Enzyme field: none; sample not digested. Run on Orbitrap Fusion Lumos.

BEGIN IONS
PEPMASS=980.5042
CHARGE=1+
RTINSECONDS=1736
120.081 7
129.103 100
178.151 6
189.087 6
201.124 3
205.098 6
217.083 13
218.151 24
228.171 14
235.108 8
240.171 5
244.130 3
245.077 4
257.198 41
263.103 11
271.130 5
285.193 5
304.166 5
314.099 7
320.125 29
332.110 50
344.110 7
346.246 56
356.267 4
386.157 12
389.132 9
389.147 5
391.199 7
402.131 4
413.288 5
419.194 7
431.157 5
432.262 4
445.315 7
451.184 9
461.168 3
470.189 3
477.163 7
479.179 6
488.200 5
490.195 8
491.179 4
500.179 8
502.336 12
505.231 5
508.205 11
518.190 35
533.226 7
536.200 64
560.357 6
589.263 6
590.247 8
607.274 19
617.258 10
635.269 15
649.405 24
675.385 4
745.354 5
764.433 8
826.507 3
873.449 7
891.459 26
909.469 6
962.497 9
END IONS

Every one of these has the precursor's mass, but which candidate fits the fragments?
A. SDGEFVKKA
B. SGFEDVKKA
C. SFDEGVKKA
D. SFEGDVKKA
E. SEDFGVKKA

Best fit: E

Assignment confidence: 0.99
Assigned peaks: 120.081 (F immonium); 189.087 (a2); 205.098 (int FG); 217.083 (b2); 218.151 (y2); 228.171 (int VK); 235.108 (int DF-CO); 245.077 (int ED); 257.198 (int KK); 263.103 (int DF); 285.193 (int GVK); 304.166 (int FGV); 320.125 (int DFG); 332.110 (b3); 346.246 (y3); 356.267 (int VKK); 413.288 (int GVKK); 419.194 (int DFGV); 432.262 (int FGVK); 445.315 (y4); 451.184 (a4); 461.168 (b4-H2O); 479.179 (b4); 502.336 (y5); 508.205 (a5); 518.190 (b5-H2O); 536.200 (b5); 607.274 (a6); 617.258 (b6-H2O); 635.269 (b6); 649.405 (y6); 745.354 (b7-H2O); 764.433 (y7); 873.449 (b8-H2O); 891.459 (b8); 962.497 (prec-H2O)